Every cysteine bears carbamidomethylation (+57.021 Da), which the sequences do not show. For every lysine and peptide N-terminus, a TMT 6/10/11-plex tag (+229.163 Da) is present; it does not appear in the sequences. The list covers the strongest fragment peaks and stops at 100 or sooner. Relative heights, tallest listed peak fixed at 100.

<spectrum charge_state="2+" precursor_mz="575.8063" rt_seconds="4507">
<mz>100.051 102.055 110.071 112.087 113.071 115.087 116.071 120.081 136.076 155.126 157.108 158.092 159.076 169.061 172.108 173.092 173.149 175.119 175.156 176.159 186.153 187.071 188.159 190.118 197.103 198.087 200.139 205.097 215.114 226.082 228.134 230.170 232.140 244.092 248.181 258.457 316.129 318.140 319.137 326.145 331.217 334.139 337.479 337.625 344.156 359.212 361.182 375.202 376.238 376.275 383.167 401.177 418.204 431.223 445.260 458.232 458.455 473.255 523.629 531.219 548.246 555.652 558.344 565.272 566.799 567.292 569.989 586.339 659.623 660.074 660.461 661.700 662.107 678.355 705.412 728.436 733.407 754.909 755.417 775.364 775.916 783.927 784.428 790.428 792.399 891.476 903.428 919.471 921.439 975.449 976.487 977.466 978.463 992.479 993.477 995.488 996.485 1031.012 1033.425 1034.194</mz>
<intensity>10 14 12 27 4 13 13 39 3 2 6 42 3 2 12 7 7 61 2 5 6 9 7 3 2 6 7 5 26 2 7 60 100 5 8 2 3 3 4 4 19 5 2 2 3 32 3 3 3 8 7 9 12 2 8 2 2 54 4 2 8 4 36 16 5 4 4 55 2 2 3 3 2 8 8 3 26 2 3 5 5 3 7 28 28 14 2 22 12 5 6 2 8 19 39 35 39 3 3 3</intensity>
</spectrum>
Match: ENIFGEGR (0.99)
Modifications: only the fixed ones | Calculated mass: 1149.5981 Da | Precursor error: -0.1 ppm | Share of listed intensity explained: 68% | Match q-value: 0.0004 | Measured neutral mass: 1149.598 Da
Marked peaks: imm. E (102.055), imm. R-NH3 (112.087), imm. F (120.081), y1-H2O (157.108), y1-NH3 (158.092), GE-CO internal (159.076), GE-H2O internal (169.061), y1 (175.119), GE internal (187.071), NI-CO internal (200.139), FG internal (205.097), y2-NH3 (215.114), GEG-H2O internal (226.082), NI internal (228.134), tag ion (230.170), y2 (232.140), GEG internal (244.092), FGE-H2O internal (316.129), a1 (331.217), FGE internal (334.139), y3-NH3 (344.156), b1 (359.212), y3 (361.182), NIF internal (375.202), y4-NH3 (401.177), y4 (418.204), a2 (445.260), b2 (473.255), y5-NH3 (548.246), a3 (558.344), y5 (565.272), p-H2O^2 (566.799), p-NH3^2 (567.292), b3 (586.339), y6 (678.355), a4 (705.412), b4 (733.407), b5 (790.428), y7 (792.399), a6 (891.476), b6 (919.471), b7 (976.487)

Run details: Organism: Mus musculus. Experimental condition: material: primary lung fibroblasts; tmt channels: control, hypoosmotic, hyperosmotic, low temperature, high temperature (duplicates) mixed in one run. Proteins were digested with trypsin. Peptides were fragmented with HCD and the spectra were recorded on Q Exactive.